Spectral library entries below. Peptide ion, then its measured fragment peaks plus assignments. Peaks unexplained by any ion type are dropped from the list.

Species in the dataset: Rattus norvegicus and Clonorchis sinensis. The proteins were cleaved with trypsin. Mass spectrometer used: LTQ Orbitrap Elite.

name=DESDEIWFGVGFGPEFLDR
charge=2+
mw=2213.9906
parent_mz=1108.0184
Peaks
1526.754 39 "y13+" / 1340.669 38 "y12+" /
1193.604 39 "y11+" / 1037.509 44 "y9+" /
833.425 23 "y7+" / 776.402 25 "y6+" /
576.193 29 "b5+" / 550.309 22 "y4+" /
447.145 44 "b4+" / 429.134 22 "b4-H2O+" /
332.112 76 "b3+" / 314.104 27 "b3-H2O+" /
245.079 100 "b2+" / 217.082 49 "a2+" /
175.120 95 "y1+" / 159.095 33 "W immonium" /
120.083 64 "F immonium"
$$$$
Match confidence: 99%

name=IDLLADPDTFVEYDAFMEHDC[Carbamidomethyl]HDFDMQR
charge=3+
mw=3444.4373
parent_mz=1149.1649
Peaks
1621.609 5 "y12+ iso1" / 1620.605 4 "y12+" /
1489.577 4 "y11+" / 1360.524 8 "y10+" /
1223.469 7 "y9+" / 1108.442 14 "y8+" /
948.410 5 "y7+" / 811.346 8 "y6+" /
696.319 23 "y5+" / 560.276 4 "PDTFV internal" /
549.252 6 "y4+" / 461.209 12 "PDTF internal" /
434.221 35 "y3+" / 429.165 6 "DPDT internal" /
413.243 12 "DLLA internal" / 413.127 4 "HDC[Carbamidomethyl] internal" /
342.205 52 "b3+" / 334.141 4 "DAF internal" /
328.117 7 "DPD internal" / 314.209 5 "a3+" /
314.137 32 "PDT internal" / 303.180 4 "y2+" /
300.157 25 "LAD internal" / 296.126 19 "PDT-H2O internal" /
253.096 6 "HD internal" / 249.125 11 "TF internal" /
247.146 4 "FV internal" / 229.120 100 "b2+" /
227.177 15 "LL internal" / 221.130 7 "TF-CO internal" /
219.151 6 "FV-CO internal" / 219.114 4 "AF internal" /
213.089 31 "DP internal" / 201.125 32 "a2+" /
199.182 17 "LL-CO internal" / 185.130 9 "LA internal" /
185.093 9 "DP-CO internal" / 175.120 18 "y1+" /
158.093 4 "y1-NH3+" / 157.135 7 "LA-CO internal" /
136.077 7 "Y immonium" / 120.082 26 "F immonium" /
110.072 11 "H immonium"
$$$$
Match confidence: 99%

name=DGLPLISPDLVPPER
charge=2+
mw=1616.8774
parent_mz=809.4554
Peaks
1332.758 32 "y12+" / 1235.698 15 "y11+" /
1122.626 54 "y10+" / 1009.537 85 "y9+" /
922.505 67 "y8+" / 825.463 9 "y7+" /
710.425 50 "y6+" / 597.343 10 "y5+" /
498.270 84 "y4+" / 496.284 10 "b5+" /
481.242 57 "y4-NH3+" / 401.225 9 "y3+" /
384.190 17 "y3-NH3+" / 383.197 15 "b4+" /
355.203 7 "a4+" / 326.171 19 "PDL internal" /
286.145 15 "b3+" / 258.149 10 "a3+" /
229.120 5 "DL internal" / 227.106 7 "PE internal" /
213.088 21 "PD internal" / 211.145 100 "LP internal" /
197.132 7 "VP internal" / 183.150 98 "LP-CO internal" /
175.120 34 "y1+" / 173.059 8 "b2+" /
158.095 7 "y1-NH3+"
$$$$
Match confidence: 99%

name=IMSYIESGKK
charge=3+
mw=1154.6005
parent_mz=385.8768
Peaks
661.389 20 "y6+" / 548.306 23 "y5+" /
530.294 18 "y5-H2O+" / 419.262 31 "y4+" /
402.201 7 "ESGK internal" / 332.231 8 "y3+" /
314.154 15 "b3-H2O+" / 275.208 12 "y2+" /
245.133 12 "b2+" / 217.137 37 "a2+" /
147.113 18 "y1+" / 136.076 64 "Y immonium" /
130.086 16 "y1-NH3+" / 129.102 100 "y1-H2O+" /
104.053 20 "M immonium" / 102.056 9 "E immonium"
$$$$
Match confidence: 99%